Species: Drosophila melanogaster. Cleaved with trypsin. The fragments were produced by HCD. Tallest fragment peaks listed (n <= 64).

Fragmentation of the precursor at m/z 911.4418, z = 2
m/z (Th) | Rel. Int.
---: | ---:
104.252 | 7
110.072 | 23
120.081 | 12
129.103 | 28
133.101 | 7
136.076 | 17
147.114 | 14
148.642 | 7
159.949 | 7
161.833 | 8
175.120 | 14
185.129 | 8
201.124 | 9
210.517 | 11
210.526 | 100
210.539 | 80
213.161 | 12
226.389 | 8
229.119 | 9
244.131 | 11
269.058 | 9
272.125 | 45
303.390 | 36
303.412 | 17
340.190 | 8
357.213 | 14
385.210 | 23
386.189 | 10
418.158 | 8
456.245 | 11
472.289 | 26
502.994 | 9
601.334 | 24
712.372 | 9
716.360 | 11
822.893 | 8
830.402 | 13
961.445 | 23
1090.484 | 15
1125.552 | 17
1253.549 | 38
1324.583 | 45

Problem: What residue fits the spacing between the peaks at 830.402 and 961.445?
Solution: The residue matching the gap of 131.043 is methionine (M), residue mass 131.040.

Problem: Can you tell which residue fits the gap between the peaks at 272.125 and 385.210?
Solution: Observed 113.085, residue mass 113.084, matched to leucine or isoleucine (L/I).

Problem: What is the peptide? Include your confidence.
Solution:
  GDVILAYEMNDEPLSR (prob. 99%)

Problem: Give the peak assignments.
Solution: [(136.08, "imm(Y)"), (175.12, "y1"), (244.13, "a3"), (272.13, "b3"), (340.19, "internal EPL"), (357.21, "a4"), (385.21, "b4"), (472.29, "y4"), (601.33, "y5"), (716.36, "y6"), (830.40, "y7"), (961.45, "y8"), (1090.48, "y9"), (1253.55, "y10"), (1324.58, "y11")]